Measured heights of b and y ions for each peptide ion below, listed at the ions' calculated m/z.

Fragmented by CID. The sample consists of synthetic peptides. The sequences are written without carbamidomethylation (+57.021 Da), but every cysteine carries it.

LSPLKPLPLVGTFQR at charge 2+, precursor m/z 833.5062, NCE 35
<peaks>
{1127.657, 100} = y10
{733.448, 37} = y13^2
{917.520, 11} = y8
{628.380, 9} = y11^2
{776.964, 5} = y14^2
{1255.752, 4} = y11
{411.260, 3} = b4
{749.492, 3} = b7
{1030.604, 3} = y9
{608.315, 2} = y5
{1058.697, 2} = b10
{707.383, 2} = y6
{539.355, 1} = b5
{298.176, 1} = b3
{1368.836, 1} = y12
{1491.893, 1} = b14
{684.922, 1} = y12^2
{959.629, 1} = b9
{636.408, 1} = b6
{820.468, 1} = y7
{459.264, 1} = y8^2
{682.421, 1} = b13^2
{551.294, 1} = y4
{564.332, 1} = y10^2
{1465.889, 1} = y13
{746.450, 1} = b14^2
{450.246, 1} = y3
{846.545, 1} = b8
{515.806, 1} = y9^2
{1216.766, 1} = b12
{1115.719, 1} = b11
{558.363, 1} = b11^2
{375.250, 1} = b7^2
{480.318, 1} = b9^2
{1363.835, 1} = b13
{303.178, 1} = y2
{1552.921, 1} = y14
</peaks>

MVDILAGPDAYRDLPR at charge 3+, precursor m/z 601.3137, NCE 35
<peaks>
{786.412, 100} = y14^2
{615.815, 81} = y11^2
{580.296, 77} = y10^2
{672.357, 57} = y12^2
{643.348, 22} = b6
{572.311, 17} = b5
{728.899, 16} = y13^2
{551.786, 15} = y9^2
{459.227, 9} = b4
{835.947, 9} = y15^2
{346.143, 9} = b3
{231.116, 6} = b2
{700.370, 4} = b7
{385.256, 3} = y3
{445.746, 2} = y7^2
{814.411, 1} = b15^2
{709.343, 1} = b13^2
{500.283, 1} = y4
{410.227, 1} = y6^2
{272.172, 1} = y2
{503.259, 1} = y8^2
{890.484, 1} = y7
{912.450, 1} = b9
{983.487, 1} = b10
{656.384, 1} = y5
{175.119, 1} = y1
{797.423, 1} = b8
{765.885, 1} = b14^2
{193.132, 1} = y3^2
{1102.564, 1} = y9
</peaks>

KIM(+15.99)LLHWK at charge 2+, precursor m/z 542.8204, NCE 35
<peaks>
{752.449, 100} = b6
{956.539, 81} = y7
{478.773, 62} = y7^2
{469.768, 61} = b7^2
{470.251, 61} = y3
{333.192, 58} = y2
{502.306, 42} = b4
{938.528, 42} = b7
{843.455, 40} = y6
{615.390, 19} = b5
{696.419, 17} = y5
{583.335, 12} = y4
{376.728, 10} = b6^2
{242.186, 6} = b2
{389.222, 6} = b3
{422.231, 4} = y6^2
{292.171, 1} = y4^2
</peaks>

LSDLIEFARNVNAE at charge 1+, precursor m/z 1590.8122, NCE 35
<peaks>
{1275.669, 100} = y11
{920.458, 18} = y8
{1390.696, 9} = y12
{1443.759, 8} = b13
{1372.722, 7} = b12
{1258.679, 7} = b11
{1045.568, 5} = b9
{1159.611, 3} = b10
{773.390, 2} = y7
{1162.585, 2} = y10
{1049.501, 2} = y9
{702.353, 2} = y6
{1477.728, 1} = y13
{889.467, 1} = b8
{818.429, 1} = b7
{671.361, 1} = b6
{542.318, 1} = b5
{546.252, 1} = y5
</peaks>

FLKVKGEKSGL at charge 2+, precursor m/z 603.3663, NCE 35
<peaks>
{473.290, 100} = y9^2
{718.409, 90} = y7
{488.323, 76} = b4
{817.478, 75} = y8
{590.314, 71} = y6
{537.819, 45} = b10^2
{529.832, 44} = y10^2
{945.573, 40} = y9
{509.308, 32} = b9^2
{465.792, 24} = b8^2
{404.250, 24} = y4
{930.577, 23} = b8
{389.255, 17} = b3
{802.482, 11} = b7
{616.418, 10} = b5
{261.160, 8} = b2
{276.155, 7} = y3
{533.293, 5} = y5
{673.440, 3} = b6
{1058.657, 2} = y10
{1017.609, 2} = b9
{189.123, 2} = y2
{1074.631, 1} = b10
{267.150, 1} = y5^2
{401.745, 1} = b7^2
</peaks>

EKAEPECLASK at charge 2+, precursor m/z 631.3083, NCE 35
<peaks>
{804.392, 100} = y7
{1004.472, 47} = y9
{578.297, 32} = y5
{558.255, 18} = b10^2
{458.225, 17} = b4
{933.435, 16} = y8
{258.145, 16} = b2
{1028.472, 10} = b9
{1115.504, 10} = b10
{555.277, 8} = b5
{329.182, 7} = b3
{234.145, 6} = y2
{418.266, 5} = y4
{467.221, 4} = y8^2
{514.740, 4} = b9^2
{957.435, 4} = b8
{305.182, 4} = y3
{707.339, 3} = y6
{684.320, 3} = b6
{844.351, 2} = b7
{354.173, 2} = y6^2
{1132.567, 1} = y10
{278.142, 1} = b5^2
</peaks>

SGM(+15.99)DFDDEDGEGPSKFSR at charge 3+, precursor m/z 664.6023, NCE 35
<peaks>
{850.855, 100} = y15^2
{719.808, 61} = y13^2
{793.342, 50} = y14^2
{482.746, 17} = y9^2
{924.373, 11} = y16^2
{604.781, 10} = y11^2
{540.259, 9} = y10^2
{389.714, 8} = y7^2
{554.192, 6} = b5
{407.123, 5} = b4
{778.421, 4} = y7
{964.485, 4} = y9
{784.245, 3} = b7
{952.884, 3} = y17^2
{721.399, 3} = y6
{292.096, 2} = b3
{409.219, 2} = y3
{624.346, 2} = y5
{537.314, 2} = y4
{1028.315, 2} = b9
{913.288, 2} = b8
{361.203, 1} = y6^2
{865.828, 1} = b16^2
{454.235, 1} = y8^2
{1214.379, 1} = b11
{907.463, 1} = y8
{262.151, 1} = y2
{1079.512, 1} = y10
{909.344, 1} = b17^2
{792.294, 1} = b15^2
{669.218, 1} = b6
{1085.336, 1} = b10
{269.161, 1} = y4^2
{205.113, 1} = y3^2
{1208.554, 1} = y11
{1271.401, 1} = b12
{1323.581, 1} = y12
{1455.485, 1} = b14
{1438.608, 1} = y13
</peaks>

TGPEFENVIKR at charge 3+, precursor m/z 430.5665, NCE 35
<peaks>
{566.311, 100} = y9^2
{453.264, 15} = y7^2
{594.822, 15} = y10^2
{159.076, 9} = b2
{517.785, 6} = y8^2
{315.208, 6} = y5^2
{379.730, 4} = y6^2
{416.298, 3} = y3
{385.172, 2} = b4
{303.214, 2} = y2
{532.240, 1} = b5
{258.187, 1} = y4^2
{661.283, 1} = b6
{558.290, 1} = b10^2
{175.119, 1} = y1
{515.366, 1} = y4
{629.409, 1} = y5
{758.452, 1} = y6
{256.129, 1} = b3
{208.653, 1} = y3^2
{775.326, 1} = b7
{905.520, 1} = y7
{874.394, 1} = b8
{987.478, 1} = b9
{152.111, 1} = y2^2
</peaks>

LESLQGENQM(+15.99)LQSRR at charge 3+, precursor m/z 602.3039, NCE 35
<peaks>
{781.889, 100} = y13^2
{681.831, 14} = y11^2
{617.802, 13} = y10^2
{738.373, 9} = y12^2
{846.410, 7} = y14^2
{243.134, 7} = b2
{571.309, 2} = b5
{330.166, 2} = b3
{330.201, 2} = y5^2
{524.769, 2} = y8^2
{589.291, 1} = y9^2
{443.250, 1} = b4
{467.748, 1} = y7^2
{546.311, 1} = y4
{331.220, 1} = y2
{757.373, 1} = b7
{628.330, 1} = b6
{871.416, 1} = b8
{418.252, 1} = y3
{659.395, 1} = y5
{999.474, 1} = b9
{175.119, 1} = y1
{209.630, 1} = y3^2
{934.489, 1} = y7
{273.659, 1} = y4^2
{1048.532, 1} = y8
{1259.594, 1} = b11
{1474.684, 1} = b13
{1387.652, 1} = b12
{1146.510, 1} = b10
</peaks>

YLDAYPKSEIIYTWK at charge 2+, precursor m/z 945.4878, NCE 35
<peaks>
{1264.694, 100} = y10
{749.901, 23} = y12^2
{632.850, 13} = y10^2
{1039.546, 11} = y8
{597.303, 10} = y4
{1427.757, 9} = y11
{1293.672, 8} = b11
{392.182, 8} = b3
{1557.784, 8} = b13
{863.956, 7} = y14^2
{714.382, 6} = y11^2
{626.282, 6} = b5
{434.240, 5} = y3
{463.219, 5} = b4
{1456.736, 5} = b12
{333.192, 5} = y2
{1180.589, 5} = b10
{710.387, 5} = y5
{1167.641, 4} = y9
{823.471, 4} = y6
{1067.504, 3} = b9
{1613.821, 3} = y13
{1743.863, 3} = b14
{952.514, 2} = y7
{779.395, 2} = b13^2
{1498.794, 2} = y12
{872.435, 2} = b14^2
{851.430, 2} = b7
{584.324, 2} = y9^2
{723.335, 1} = b6
{277.155, 1} = b2
{647.340, 1} = b11^2
{728.872, 1} = b12^2
{426.219, 1} = b7^2
{1726.905, 1} = y14
{520.277, 1} = y8^2
{938.462, 1} = b8
{534.256, 1} = b9^2
</peaks>

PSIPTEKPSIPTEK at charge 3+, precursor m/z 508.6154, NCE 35
<peaks>
{613.835, 100} = y11^2
{771.425, 39} = y7
{713.893, 38} = y13^2
{670.377, 37} = y12^2
{386.216, 22} = y7^2
{474.256, 14} = y4
{753.414, 12} = b7
{185.092, 12} = b2
{625.319, 12} = b6
{298.176, 11} = b3
{674.372, 4} = y6
{565.309, 4} = y10^2
{450.263, 4} = y8^2
{377.203, 3} = y3
{377.211, 3} = b7^2
{587.340, 2} = y5
{395.229, 2} = b4
{899.520, 2} = y8
{276.155, 1} = y2
{689.367, 1} = b13^2
{1050.583, 1} = b10
{514.785, 1} = y9^2
{425.737, 1} = b8^2
{1028.562, 1} = y9
{525.795, 1} = b10^2
{147.113, 1} = y1
{469.253, 1} = b9^2
{237.632, 1} = y4^2
{337.690, 1} = y6^2
{189.105, 1} = y3^2
{294.174, 1} = y5^2
{850.467, 1} = b8
{1226.663, 1} = y11
{937.499, 1} = b9
{1129.610, 1} = y10
</peaks>

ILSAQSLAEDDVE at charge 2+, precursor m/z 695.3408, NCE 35
<peaks>
{677.262, 100} = y6
{1242.621, 38} = b12
{713.419, 32} = b7
{606.225, 26} = y5
{1143.553, 24} = b11
{913.499, 22} = b9
{784.456, 20} = b8
{877.379, 20} = y8
{513.303, 13} = b5
{600.335, 9} = b6
{477.183, 8} = y4
{790.346, 7} = y7
{1028.526, 5} = b10
{1076.474, 5} = y10
{314.207, 4} = b3
{1005.437, 4} = y9
{247.129, 2} = y2
{1163.506, 2} = y11
{385.245, 2} = b4
{362.156, 2} = y3
{1276.590, 1} = y12
{227.175, 1} = b2
</peaks>